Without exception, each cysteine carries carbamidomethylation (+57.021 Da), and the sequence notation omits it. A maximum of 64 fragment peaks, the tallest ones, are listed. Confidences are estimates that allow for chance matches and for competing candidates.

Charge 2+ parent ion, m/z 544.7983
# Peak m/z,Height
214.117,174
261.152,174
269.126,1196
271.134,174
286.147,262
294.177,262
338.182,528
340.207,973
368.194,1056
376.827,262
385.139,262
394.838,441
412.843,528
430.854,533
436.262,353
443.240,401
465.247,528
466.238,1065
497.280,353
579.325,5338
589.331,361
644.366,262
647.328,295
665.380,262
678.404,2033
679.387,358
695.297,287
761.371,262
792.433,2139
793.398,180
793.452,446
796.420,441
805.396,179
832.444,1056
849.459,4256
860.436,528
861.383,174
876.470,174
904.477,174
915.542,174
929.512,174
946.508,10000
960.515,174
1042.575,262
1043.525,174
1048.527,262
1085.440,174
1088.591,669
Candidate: AAPGNVLQYR, 0.99
Formula: C48H77N15O14
Monoisotopic mass: 1087.5774 Da
Mass error: +4.2 ppm
Explained intensity: 72%
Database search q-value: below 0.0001
Neutral mass: 1087.582 Da
Order not fixed by the main ion series: Y9-R10
Fragment ions: 946.508 -> y8, 579.325 -> y4, 849.459 -> y7, 792.433 -> y6, 678.404 -> y5, 269.126 -> internal PGN, 466.238 -> y3, 368.194 -> internal PGNV, 832.444 -> y7-NH3, 465.247 -> y8-NH3++, 338.182 -> y2, 214.117 -> internal NV

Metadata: Source organism: Oncorhynchus mykiss. The sample: material: posterior intestinal mucosa; treatment: mock exposure (sterile tryptic soya broth); time: 3 days post exposure; extract: FASP tryptic digest. Cleavage enzyme: trypsin. The measurements were made on TripleTOF 5600.